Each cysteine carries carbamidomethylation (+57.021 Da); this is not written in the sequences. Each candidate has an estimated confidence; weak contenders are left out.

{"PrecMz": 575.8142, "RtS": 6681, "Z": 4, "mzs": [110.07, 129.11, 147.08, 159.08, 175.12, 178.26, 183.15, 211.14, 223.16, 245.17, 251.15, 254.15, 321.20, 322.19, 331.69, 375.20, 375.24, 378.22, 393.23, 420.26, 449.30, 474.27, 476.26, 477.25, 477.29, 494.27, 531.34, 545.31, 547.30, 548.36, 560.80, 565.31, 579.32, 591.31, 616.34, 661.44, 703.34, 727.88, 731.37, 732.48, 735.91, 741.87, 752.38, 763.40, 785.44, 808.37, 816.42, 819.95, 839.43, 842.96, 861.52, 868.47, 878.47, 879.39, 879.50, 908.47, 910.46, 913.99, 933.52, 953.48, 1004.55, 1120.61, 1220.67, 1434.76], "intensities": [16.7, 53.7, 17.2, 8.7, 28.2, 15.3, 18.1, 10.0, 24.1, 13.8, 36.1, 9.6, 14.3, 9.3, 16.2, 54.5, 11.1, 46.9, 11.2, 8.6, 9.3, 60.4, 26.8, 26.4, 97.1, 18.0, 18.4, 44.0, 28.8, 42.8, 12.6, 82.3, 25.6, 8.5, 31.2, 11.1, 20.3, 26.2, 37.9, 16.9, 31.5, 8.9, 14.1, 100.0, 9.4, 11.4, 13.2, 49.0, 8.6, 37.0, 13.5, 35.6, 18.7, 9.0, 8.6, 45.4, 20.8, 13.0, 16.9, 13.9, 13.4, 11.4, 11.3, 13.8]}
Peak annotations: [(175.12, "y1 +R"), (375.20, "y3 +AE"), (474.27, "y4 +V"), (545.31, "y5 +A"), (616.34, "y6 +A"), (731.37, "y7 +D"), (727.88, "y13(2+)"), (763.40, "y14(2+) +A"), (819.95, "y15(2+) +L"), (868.47, "y16(2+) +P"), (579.32, "y16(3+)"), (251.15, "b2 +HI"), (322.19, "b3 +A"), (393.23, "b4 +A"), (494.27, "b5 +T"), (565.31, "b6 +A"), (331.69, "b7(2+) +P"), (735.91, "b14(2+)"), (785.44, "b15(2+) +V"), (842.96, "b16(2+) +D"), (878.47, "b17(2+) +A"), (913.99, "b18(2+) +A"), (476.26, "b5-H2O"), (547.30, "b6-H2O"), (223.16, "a2"), (183.15, "int PL-CO"), (211.14, "int PL"), (110.07, "Imm-H")]
Possible sequences:
#1 HIAATAPLAIRPEEVDAAVAER (very high)
Mods: none
Formula: C100H166N30O32
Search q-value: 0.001
Taxon: Rhizobium etli
Cleavage: one end was not made by the enzyme
Residues whose order the peaks leave open: H1-I2, I10-E14, A20-E21

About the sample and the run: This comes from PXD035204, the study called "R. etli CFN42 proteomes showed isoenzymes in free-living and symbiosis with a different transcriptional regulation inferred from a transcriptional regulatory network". The sample was taken from Rhizobium etli CFN 42. Experimental condition: strain: CFN42; material: free-living cells; setting: free-living culture; time: 6 h growth; medium: minimal medium with ammonium chloride and succinate. Proteins were cut into peptides with trypsin. How were the spectra acquired? On LTQ, using HCD.